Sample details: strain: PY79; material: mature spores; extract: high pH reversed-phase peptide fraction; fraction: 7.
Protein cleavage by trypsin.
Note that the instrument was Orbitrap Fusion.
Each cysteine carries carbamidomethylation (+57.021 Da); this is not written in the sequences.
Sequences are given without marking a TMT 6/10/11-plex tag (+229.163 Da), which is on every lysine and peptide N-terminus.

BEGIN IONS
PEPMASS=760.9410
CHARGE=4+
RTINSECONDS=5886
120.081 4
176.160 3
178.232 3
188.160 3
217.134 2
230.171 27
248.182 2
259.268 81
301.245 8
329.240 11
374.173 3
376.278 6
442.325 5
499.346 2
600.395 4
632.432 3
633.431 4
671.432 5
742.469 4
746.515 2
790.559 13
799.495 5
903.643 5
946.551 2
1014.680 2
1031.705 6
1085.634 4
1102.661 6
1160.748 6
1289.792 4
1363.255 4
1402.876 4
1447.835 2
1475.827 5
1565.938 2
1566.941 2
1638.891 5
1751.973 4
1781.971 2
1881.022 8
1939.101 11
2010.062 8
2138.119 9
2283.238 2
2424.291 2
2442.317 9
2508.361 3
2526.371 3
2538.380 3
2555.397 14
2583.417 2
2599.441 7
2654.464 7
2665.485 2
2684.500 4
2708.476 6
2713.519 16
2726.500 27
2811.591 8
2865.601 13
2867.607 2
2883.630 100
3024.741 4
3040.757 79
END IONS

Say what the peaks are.
376.278  y1
790.559  y3
903.643  y4
1031.705  y5
1160.748  y6
1289.792  y7
1402.876  y8
1565.938  y9
1939.101  y12
2599.441  y19
329.240  b1
442.325  b2
499.346  b3
600.395  b4
671.432  b5
742.469  b6
799.495  b7
1102.661  b9
1475.827  b12
1638.891  b13
1751.973  b14
1881.022  b15
2010.062  b16
2138.119  b17
2665.485  b20
1014.680  y5-NH3
1085.634  b9-NH3
301.245  a1
1447.835  a12
3040.757  prec
374.173  internal-PFE
120.081  immonium F
230.171  cleaved tag
1566.941  y9 isotope

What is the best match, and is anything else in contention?
- VIGTAAGFRPFEYLEEQIGKK - near certain, 99%

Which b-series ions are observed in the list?
b1, b2, b3, b4, b5, b6, b7, b9, b12, b13, b14, b15, b16, b17 and b20.

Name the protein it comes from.
Putative phosphatase YhcW (yhcW, P54607), residues 43 to 63.

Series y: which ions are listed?
y1, y3, y4, y5, y6, y7, y8, y9, y12 and y19.